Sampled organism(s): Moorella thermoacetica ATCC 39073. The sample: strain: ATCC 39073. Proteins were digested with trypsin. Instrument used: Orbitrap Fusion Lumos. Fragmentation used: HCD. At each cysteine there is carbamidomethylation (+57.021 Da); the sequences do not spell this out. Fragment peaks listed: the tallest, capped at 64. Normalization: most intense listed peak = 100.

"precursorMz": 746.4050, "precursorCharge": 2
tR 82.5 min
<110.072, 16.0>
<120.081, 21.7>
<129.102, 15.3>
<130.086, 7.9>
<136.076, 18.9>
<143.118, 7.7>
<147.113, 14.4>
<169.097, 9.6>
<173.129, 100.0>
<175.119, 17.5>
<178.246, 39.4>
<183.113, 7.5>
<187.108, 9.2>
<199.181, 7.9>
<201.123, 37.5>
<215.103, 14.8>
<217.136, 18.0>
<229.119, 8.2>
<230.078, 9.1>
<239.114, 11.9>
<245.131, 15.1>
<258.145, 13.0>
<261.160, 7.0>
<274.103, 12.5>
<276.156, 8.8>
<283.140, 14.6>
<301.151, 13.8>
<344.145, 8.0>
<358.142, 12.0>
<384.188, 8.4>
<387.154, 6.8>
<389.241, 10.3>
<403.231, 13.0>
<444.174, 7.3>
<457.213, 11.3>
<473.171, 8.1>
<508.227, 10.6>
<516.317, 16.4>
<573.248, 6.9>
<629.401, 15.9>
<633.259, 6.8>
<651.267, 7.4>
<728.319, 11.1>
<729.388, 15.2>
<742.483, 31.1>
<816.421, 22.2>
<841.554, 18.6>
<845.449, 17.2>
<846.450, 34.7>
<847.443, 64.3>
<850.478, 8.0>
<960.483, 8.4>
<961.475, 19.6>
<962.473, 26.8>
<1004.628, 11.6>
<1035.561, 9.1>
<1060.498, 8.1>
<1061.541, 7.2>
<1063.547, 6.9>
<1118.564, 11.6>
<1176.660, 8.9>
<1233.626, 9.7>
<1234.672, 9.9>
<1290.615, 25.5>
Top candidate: VDTGDYVIIINAAK
Probability correct: 99%
PTMs: none
Share of listed intensity explained: 26%
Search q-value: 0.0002
Neutral mass: 1490.795 Da
Termini: one end was not made by the enzyme
Peaks accounted for: y1-H2O (129.102) | y1-NH3 (130.086) | Y immonium (136.076) | y1 (147.113) | a2 (187.108) | y2-NH3 (201.123) | b2 (215.103) | internal DTG (274.103) | y4 (403.231) | y5 (516.317) | y6 (629.401) | b6-H2O (633.259) | b6 (651.267) | y7 (742.483) | y8 (841.554) | y9 (1004.628) | y11 (1176.660)